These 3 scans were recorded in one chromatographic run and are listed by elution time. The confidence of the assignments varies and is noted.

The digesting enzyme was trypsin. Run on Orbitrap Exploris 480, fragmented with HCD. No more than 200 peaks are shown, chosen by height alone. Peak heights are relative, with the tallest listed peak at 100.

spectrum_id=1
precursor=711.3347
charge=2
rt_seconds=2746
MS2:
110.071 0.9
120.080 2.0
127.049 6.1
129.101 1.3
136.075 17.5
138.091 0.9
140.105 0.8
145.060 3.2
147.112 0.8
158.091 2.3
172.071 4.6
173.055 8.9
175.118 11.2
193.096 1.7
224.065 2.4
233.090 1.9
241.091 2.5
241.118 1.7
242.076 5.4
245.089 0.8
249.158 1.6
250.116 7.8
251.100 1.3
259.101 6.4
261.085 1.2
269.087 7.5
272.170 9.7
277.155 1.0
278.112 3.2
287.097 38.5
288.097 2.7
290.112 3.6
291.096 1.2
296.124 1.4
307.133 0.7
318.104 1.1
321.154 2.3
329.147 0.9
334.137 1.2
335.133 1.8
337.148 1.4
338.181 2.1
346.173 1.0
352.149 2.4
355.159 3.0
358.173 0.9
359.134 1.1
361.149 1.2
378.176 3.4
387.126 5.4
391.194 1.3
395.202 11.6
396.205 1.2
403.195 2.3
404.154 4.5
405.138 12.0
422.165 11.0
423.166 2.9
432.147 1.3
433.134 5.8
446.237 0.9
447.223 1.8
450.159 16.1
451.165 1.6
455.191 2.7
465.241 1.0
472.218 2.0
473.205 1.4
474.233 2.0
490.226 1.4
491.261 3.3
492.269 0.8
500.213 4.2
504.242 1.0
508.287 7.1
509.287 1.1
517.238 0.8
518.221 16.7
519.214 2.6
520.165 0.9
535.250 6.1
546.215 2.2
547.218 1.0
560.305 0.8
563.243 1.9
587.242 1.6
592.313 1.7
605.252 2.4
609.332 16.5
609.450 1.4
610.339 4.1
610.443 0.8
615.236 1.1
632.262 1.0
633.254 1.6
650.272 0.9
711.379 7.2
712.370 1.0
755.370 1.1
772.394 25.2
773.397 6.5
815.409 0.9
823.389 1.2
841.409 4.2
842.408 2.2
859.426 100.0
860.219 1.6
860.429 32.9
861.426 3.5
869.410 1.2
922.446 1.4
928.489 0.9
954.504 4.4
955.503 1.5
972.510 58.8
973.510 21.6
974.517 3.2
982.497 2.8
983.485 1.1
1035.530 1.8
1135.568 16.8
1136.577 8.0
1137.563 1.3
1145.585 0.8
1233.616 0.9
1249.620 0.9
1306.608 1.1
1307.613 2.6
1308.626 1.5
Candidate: N(deam)GNYLSYTLGYR
ID confidence: 0.50
Not ruled out: NGN(deam)YLSYTLGYR, probability 0.45
Marked peaks (best match):
175.118 → y_1+
338.181 → y_2+
395.202 → y_3+
508.287 → y_4+
609.332 → y_5+
772.394 → y_6+
859.426 → y_7+
972.510 → y_8+
1135.568 → y_9+
1249.620 → y_10+
173.055 → b_2+
287.097 → b_3+
450.159 → b_4+
563.243 → b_5+
650.272 → b_6+
158.091 → y_1-NH3+
321.154 → y_2-NH3+
378.176 → y_3-NH3+
491.261 → y_4-NH3+
755.370 → y_6-NH3+
841.409 → y_7-H2O+
954.504 → y_8-H2O+
269.087 → b_3-H2O+
432.147 → b_4-H2O+
433.134 → b_4-NH3+
546.215 → b_5-NH3+
632.262 → b_6-H2O+
633.254 → b_6-NH3+
145.060 → a_2+
259.101 → a_3+
422.165 → a_4+
535.250 → a_5+
172.071 → int. GN
233.090 → int. SY-H2O
249.158 → int. YL-CO
250.116 → int. NY-CO
251.100 → int. SY
277.155 → int. YL
278.112 → int. NY
334.137 → int. SYT-H2O
335.133 → int. GNY
352.149 → int. SYT
391.194 → int. NYL
136.075 → Imm-Y
288.097 → b_3+ 13C
396.205 → y_3+ 13C
423.166 → a_4+ 13C
451.165 → b_4+ 13C
492.269 → y_4-NH3+ 13C
509.287 → y_4+ 13C
547.218 → b_5-NH3+ 13C
610.339 → y_5+ 13C
773.397 → y_6+ 13C
842.408 → y_7-H2O+ 13C
860.429 → y_7+ 13C
861.426 → y_7+ 13C2
955.503 → y_8-H2O+ 13C
973.510 → y_8+ 13C
974.517 → y_8+ 13C2
1136.577 → y_9+ 13C

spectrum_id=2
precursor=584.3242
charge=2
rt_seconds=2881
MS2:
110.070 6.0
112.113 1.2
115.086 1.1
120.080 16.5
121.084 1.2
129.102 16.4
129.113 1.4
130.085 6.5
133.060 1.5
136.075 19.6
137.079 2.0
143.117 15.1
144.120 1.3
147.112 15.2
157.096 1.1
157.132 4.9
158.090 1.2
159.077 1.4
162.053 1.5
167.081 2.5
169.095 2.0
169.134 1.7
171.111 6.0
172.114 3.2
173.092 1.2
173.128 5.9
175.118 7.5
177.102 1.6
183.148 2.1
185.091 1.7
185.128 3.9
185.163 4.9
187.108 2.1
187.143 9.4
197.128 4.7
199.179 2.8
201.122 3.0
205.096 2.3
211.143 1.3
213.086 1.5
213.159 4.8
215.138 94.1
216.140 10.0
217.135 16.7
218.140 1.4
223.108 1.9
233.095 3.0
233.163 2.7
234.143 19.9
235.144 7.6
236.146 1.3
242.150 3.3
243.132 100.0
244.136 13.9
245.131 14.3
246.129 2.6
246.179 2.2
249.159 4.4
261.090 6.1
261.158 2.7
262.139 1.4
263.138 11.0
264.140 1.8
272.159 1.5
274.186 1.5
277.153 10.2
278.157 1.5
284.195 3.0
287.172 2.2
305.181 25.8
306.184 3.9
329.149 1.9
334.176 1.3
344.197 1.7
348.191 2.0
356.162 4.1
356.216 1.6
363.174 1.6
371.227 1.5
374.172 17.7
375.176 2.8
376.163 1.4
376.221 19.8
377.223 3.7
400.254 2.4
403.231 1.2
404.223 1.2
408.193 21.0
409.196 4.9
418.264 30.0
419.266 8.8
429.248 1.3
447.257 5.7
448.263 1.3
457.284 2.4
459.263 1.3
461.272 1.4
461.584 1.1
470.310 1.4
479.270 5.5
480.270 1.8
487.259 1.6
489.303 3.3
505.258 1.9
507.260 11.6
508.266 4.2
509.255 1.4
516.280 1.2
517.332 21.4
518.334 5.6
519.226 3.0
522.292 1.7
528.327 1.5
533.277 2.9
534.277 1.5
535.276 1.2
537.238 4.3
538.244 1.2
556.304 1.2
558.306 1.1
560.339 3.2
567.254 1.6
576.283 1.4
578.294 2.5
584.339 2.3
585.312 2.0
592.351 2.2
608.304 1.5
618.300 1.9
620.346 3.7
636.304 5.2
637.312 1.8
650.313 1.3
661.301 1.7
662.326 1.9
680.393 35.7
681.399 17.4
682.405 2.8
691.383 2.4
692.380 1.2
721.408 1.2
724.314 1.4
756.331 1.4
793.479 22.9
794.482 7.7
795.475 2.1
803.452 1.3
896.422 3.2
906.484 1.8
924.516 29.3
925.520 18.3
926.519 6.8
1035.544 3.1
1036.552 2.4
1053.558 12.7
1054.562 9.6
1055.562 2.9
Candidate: IEMLYVLASK at M+1
ID confidence: 0.99
Order not shown by the fragments: none
Marked peaks:
147.112 → y_1+
234.143 → y_2+
305.181 → y_3+
418.264 → y_4+
517.332 → y_5+
680.393 → y_6+
793.479 → y_7+
924.516 → y_8+
1053.558 → y_9+
243.132 → b_2+
374.172 → b_3+
487.259 → b_4+
650.313 → b_5+
129.102 → y_1-H2O+
130.085 → y_1-NH3+
287.172 → y_3-H2O+
400.254 → y_4-H2O+
1035.544 → y_9-H2O+
356.162 → b_3-H2O+
215.138 → a_2+
459.263 → a_4+
157.132 → int. LA-CO
159.077 → int. AS
185.128 → int. LA
185.163 → int. VL-CO
213.159 → int. VL
217.135 → int. ML-CO
233.095 → int. EM-CO
235.144 → int. YV-CO
245.131 → int. ML
249.159 → int. LY-CO
261.090 → int. EM
263.138 → int. YV
272.159 → int. LAS
277.153 → int. LY
284.195 → int. VLA
371.227 → int. VLAS
376.221 → int. LYV
408.193 → int. MLY
447.257 → int. YVLA
489.303 → int. LYVL
507.260 → int. MLYV
537.238 → int. EMLY
136.075 → Imm-Y
137.079 → Imm-Y 13C
216.140 → a_2+ 13C
218.140 → int. ML-CO 13C
236.146 → int. YV-CO 13C
244.136 → b_2+ 13C
264.140 → int. YV 13C
278.157 → int. LY 13C
306.184 → y_3+ 13C
375.176 → b_3+ 13C
377.223 → int. LYV 13C
409.196 → int. MLY 13C
419.266 → y_4+ 13C
448.263 → int. YVLA 13C
508.266 → int. MLYV 13C
518.334 → y_5+ 13C
538.244 → int. EMLY 13C
681.399 → y_6+ 13C
682.405 → y_6+ 13C2
794.482 → y_7+ 13C
925.520 → y_8+ 13C
926.519 → y_8+ 13C2
1036.552 → y_9-H2O+ 13C
1054.562 → y_9+ 13C
1055.562 → y_9+ 13C2

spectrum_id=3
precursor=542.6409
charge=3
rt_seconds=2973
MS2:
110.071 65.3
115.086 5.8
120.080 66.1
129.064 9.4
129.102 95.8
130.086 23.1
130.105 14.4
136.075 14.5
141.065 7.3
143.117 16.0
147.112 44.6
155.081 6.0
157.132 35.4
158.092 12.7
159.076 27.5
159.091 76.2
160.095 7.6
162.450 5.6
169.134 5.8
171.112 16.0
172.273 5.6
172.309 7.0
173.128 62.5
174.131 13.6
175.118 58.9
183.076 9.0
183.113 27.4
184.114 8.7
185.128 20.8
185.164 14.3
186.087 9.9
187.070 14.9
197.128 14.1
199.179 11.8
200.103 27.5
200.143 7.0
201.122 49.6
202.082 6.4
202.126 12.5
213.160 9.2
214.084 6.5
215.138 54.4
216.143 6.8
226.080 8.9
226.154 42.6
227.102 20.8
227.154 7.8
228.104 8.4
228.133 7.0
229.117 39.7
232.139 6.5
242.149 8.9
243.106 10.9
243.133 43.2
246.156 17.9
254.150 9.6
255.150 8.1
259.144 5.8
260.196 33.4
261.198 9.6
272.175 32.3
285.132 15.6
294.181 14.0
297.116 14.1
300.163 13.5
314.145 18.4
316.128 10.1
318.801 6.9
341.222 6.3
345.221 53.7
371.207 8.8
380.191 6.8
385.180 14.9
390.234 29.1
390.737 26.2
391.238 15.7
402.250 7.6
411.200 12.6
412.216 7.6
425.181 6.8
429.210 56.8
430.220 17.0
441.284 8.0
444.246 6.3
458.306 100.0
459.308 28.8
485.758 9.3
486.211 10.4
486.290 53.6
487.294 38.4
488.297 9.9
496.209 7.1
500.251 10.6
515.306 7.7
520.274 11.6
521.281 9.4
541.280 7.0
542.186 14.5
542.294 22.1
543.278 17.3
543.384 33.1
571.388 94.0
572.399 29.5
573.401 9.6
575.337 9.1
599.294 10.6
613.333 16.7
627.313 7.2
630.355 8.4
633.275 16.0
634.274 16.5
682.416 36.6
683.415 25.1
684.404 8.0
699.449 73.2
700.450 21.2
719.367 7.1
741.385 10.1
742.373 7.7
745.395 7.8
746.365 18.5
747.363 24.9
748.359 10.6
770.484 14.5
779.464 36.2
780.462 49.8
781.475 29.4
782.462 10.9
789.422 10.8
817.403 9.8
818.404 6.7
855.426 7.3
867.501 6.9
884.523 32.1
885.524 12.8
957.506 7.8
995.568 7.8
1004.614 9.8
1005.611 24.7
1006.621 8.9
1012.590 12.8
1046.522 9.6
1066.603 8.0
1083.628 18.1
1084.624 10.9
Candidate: IEWIAQNAQILVAR at M+1
ID confidence: 0.99
Order not shown by the fragments: I1-E2
Marked peaks:
175.118 → y_1+
246.156 → y_2+
345.221 → y_3+
458.306 → y_4+
571.388 → y_5+
699.449 → y_6+
770.484 → y_7+
884.523 → y_8+
1012.590 → y_9+
1083.628 → y_10+
243.133 → b_2+
429.210 → b_3+
613.333 → b_5+
741.385 → b_6+
855.426 → b_7+
158.092 → y_1-NH3+
441.284 → y_4-NH3+
682.416 → y_6-NH3+
867.501 → y_8-NH3+
995.568 → y_9-NH3+
1066.603 → y_10-NH3+
411.200 → b_3-H2O+
215.138 → a_2+
314.145 → int. AQN
371.207 → int. WIA
385.180 → int. AQNA
159.091 → Imm-W
160.095 → Imm-W 13C
216.143 → a_2+ 13C
459.308 → y_4+ 13C
683.415 → y_6-NH3+ 13C
700.450 → y_6+ 13C
885.524 → y_8+ 13C
1084.624 → y_10+ 13C